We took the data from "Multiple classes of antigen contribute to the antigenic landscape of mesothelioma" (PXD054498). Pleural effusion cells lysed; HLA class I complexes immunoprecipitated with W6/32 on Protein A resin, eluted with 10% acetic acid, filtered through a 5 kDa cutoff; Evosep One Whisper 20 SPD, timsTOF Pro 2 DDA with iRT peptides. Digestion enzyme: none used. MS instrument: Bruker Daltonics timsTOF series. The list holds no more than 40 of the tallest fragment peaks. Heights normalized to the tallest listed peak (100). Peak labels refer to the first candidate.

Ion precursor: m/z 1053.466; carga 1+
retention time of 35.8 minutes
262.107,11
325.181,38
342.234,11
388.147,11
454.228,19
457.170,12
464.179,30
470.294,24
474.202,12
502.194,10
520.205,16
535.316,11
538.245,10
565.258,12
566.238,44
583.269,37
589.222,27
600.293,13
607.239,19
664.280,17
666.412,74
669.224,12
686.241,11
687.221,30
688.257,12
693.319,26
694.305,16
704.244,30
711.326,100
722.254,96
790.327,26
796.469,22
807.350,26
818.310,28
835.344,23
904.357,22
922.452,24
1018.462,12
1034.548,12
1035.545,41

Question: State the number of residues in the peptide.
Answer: Residues: 9.

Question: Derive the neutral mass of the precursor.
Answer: First m/z − 1.00728, then × 1: 1052.459 Da.

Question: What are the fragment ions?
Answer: 520.21: b4 | 607.24: b5 +S | 722.25: b6 +D | 835.34: b7 +I | 502.19: b4-H2O | 589.22: b5-H2O | 704.24: b6-H2O | 818.31: b7-NH3 | 904.36: b8-H2O | 807.35: a7 | 464.18: int FNSD

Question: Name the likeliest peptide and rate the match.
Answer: {"EEFNSDISL": "near certain, 99%"}
Probably mixed in: QEEPVQPLL, 1+, precursor 1052.56. Ions: 342.23: y3 | 470.29: y4 | 583.27: b5 | 666.41: y6 | 711.33: b6